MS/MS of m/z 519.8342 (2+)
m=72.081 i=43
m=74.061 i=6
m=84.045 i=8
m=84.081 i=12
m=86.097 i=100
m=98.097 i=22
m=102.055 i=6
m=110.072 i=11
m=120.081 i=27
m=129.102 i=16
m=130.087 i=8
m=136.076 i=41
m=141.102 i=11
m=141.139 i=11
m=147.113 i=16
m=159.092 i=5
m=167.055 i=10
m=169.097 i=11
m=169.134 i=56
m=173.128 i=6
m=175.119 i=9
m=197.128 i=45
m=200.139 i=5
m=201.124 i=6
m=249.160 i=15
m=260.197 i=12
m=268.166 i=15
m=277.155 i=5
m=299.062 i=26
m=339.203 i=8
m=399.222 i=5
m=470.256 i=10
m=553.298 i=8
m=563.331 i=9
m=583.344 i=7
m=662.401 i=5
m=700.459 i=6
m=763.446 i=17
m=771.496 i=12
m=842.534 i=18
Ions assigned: y1 (147.113) | y2 (260.197) | y6 (700.459) | y7 (771.496) | y8 (842.534) | b2 (197.128) | b3 (268.166) | b4 (339.203) | b6 (553.298) | y1-H2O (129.102) | y1-NH3 (130.087) | a1 (98.097) | a2 (169.134) | int(AVDL) (399.222) | imm V (72.081) | imm K-NH3 (84.081) | imm L/I (86.097)
Ranked matches:
- (+26)-VAAAVDLIIK	strong, 85%
Modified residues: an acetaldehyde adduct on the N-terminus
Calculated mass: 1037.6485 Da
Matched intensity: 60%
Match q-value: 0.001
From protein: Fatty acid synthase (FASN, P49327)
Position in protein: 2397-2406
Observed mass: 1037.654 Da

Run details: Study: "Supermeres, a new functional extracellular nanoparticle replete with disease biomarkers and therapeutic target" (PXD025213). Taxonomy: Homo sapiens. The proteins were cleaved with trypsin. Run on Q Exactive Plus, fragmented with HCD.